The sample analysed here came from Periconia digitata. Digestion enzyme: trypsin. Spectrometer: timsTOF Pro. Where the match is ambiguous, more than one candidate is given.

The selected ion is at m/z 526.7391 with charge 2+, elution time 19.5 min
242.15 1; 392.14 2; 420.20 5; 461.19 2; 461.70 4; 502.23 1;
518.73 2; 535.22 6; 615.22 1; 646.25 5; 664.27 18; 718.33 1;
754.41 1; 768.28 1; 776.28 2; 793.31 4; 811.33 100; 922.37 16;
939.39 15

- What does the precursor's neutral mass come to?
  1051.464 Da, which is the difference m/z − 1.00728 multiplied by 2.

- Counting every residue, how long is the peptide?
  A total of 8 residues.

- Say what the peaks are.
  420.20 is y3 | 535.22 is y4 | 664.27 is y5 | 811.33 is y6 | 939.39 is y7 | 646.25 is y5-H2O | 922.37 is y7-NH3 | 461.19 is y7-H2O^2+ | 392.14 is internal FED

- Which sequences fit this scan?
  LQFEDMNR 0.99

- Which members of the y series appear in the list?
  y3, y4, y5, y6 and y7.

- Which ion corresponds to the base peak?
  That's y6 at m/z 811.33, in other words the last 6 residues (FEDMNR), charge 1+.